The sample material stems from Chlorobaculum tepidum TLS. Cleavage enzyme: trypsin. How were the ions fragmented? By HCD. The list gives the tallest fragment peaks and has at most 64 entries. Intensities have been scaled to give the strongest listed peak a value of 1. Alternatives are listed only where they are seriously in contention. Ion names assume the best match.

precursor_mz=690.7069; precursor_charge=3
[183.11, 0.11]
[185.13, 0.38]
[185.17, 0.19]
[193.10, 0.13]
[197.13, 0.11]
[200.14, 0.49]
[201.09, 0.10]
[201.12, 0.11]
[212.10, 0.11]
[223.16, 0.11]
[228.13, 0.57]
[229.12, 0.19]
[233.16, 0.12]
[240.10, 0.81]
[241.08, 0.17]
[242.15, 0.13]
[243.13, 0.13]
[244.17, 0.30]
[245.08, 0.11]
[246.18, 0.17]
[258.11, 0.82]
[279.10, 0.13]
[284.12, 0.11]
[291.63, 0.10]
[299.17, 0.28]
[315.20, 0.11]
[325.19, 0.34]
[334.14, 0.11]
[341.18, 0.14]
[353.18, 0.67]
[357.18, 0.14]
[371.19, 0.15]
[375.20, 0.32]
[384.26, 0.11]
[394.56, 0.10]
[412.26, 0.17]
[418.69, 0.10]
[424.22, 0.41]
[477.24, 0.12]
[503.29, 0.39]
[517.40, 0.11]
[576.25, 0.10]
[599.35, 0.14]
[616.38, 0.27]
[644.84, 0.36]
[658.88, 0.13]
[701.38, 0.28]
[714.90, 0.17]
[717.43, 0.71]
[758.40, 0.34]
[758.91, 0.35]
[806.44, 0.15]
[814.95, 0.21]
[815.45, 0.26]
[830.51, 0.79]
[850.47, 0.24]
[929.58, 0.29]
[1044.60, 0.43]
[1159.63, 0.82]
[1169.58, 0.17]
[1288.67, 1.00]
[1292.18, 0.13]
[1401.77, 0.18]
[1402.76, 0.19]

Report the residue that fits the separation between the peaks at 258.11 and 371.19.
Here the gap is 113.08, a match for leucine or isoleucine (L/I) with its residue mass of 113.08.

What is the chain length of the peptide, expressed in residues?
It has 18 residues.

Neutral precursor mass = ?
The m/z less the proton mass (1.00728), all multiplied by 3, is 2069.099 Da.

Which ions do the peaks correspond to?
y3	375.20
y4	503.29
y5	616.38
y6	717.43
y7	830.51
y8	929.58
y9	1044.60
y10	1159.63
y11	1288.67
y11++	644.84
y12	1401.77
y12++	701.38
y13++	758.40
y14++	814.95
y15++	850.47
b2	258.11
b3	371.19
y5-NH3	599.35
y14-NH3++	806.44
b2-H2O	240.10
b2-NH3	241.08
b3-H2O	353.18
b4-H2O	424.22
int IA	185.13
int KA	200.14
int AE	201.09
int LN	228.13
int QI	242.15
int IE	243.13
int ED	245.08
int ALN	299.17
int NIE	357.18
int IALN	412.26
y13++ isotope	758.91
y14++ isotope	815.45
y12 isotope	1402.76

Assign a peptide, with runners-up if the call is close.
EQIALNIEDDVLTIKAER
Estimated probability: 0.99

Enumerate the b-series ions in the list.
b2 and b3.

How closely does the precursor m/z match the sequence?
The mass error is -0.8 ppm, as the calculated m/z is 690.7074.